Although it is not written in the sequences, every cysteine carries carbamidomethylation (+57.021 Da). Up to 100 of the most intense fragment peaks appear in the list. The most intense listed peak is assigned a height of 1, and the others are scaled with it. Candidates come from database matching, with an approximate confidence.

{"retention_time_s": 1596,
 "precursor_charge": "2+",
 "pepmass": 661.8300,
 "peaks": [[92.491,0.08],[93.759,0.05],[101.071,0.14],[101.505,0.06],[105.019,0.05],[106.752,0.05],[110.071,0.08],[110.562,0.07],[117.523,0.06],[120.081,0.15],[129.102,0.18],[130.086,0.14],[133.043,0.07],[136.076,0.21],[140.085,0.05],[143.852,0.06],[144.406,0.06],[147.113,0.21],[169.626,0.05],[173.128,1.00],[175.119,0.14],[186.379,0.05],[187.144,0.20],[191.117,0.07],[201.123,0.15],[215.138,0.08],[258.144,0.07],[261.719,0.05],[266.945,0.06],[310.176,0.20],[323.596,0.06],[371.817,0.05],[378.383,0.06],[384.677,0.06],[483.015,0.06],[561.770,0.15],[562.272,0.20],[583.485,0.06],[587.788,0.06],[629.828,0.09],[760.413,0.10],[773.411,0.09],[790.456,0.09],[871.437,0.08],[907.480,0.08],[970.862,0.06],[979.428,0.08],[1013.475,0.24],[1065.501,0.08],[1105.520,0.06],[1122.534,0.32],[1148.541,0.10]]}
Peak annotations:
ion	m/z
y1-H2O	129.102
y1-NH3	130.086
C(cam) immonium	133.043
Y immonium	136.076
y1	147.113
a2	173.128
b2	201.123
b3	258.144
y2	310.176
b7-H2O(2+)	384.677
y9(2+)	561.770
y9(2+)+i	562.272
y6	790.456
b9	1013.475
y9	1122.534
Best hit: SIGCDRPINYK, 99%
Mass error: +0.4 ppm; Bond coverage: 5 of 10; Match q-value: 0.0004; Observed mass: 1321.645 Da; Order not shown by the fragments: S1-I2, C4-D5, R6-N9

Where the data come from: In terms of species, the sample is from Sparus aurata. Recorded for this sample: material: liver; trial: net handling; time: 45 days. Proteins were proteolysed with trypsin. Mass spectrometer: Q Exactive.